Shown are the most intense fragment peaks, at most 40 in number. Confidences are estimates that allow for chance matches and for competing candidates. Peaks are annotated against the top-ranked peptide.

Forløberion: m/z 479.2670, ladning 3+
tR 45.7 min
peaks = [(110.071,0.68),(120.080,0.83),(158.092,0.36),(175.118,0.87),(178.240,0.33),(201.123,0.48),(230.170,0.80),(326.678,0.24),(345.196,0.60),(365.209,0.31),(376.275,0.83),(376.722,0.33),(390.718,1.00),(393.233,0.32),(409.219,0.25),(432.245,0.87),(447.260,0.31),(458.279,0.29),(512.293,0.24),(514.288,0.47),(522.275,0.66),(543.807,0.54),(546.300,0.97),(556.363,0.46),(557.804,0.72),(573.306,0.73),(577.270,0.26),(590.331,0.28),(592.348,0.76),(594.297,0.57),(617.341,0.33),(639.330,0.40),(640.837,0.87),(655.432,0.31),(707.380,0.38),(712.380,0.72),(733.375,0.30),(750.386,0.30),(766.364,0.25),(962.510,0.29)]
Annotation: 175.118 = y(1) +R; 409.219 = y(3) +SF; 594.297 = y(5) +NA; 707.380 = y(6) +I; 432.245 = y(7)++ +R; 546.300 = y(9)++ +LD; 345.196 = b(1) +[+229.1629]-D; 458.279 = b(2) +L; 573.306 = b(3) +D; 365.209 = b(4)++ +R; 514.288 = b(7)++ +INA; 557.804 = b(8)++ +S; 158.092 = y(1)-NH3; 577.270 = y(5)-NH3; 712.380 = b(4)-NH3; 120.080 = immonium F; 230.170 = whole tag
ID: [+229.1629]-DLDRINASFR
Chance of being right: 99%
Mods: a TMT 6/10/11-plex tag on the N-terminus; Calculated mass: 1434.7782 Da; Share of listed intensity explained: 49%; Bonds covered: 8 of 9; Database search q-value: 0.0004; Stretches of unproven order: N6-A7

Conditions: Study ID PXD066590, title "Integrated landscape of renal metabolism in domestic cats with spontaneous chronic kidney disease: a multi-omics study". Origin (species): Felis catus. Sample conditions: material: kidney medulla. The protein sample was treated with trypsin for digestion. Run on Orbitrap Fusion Lumos.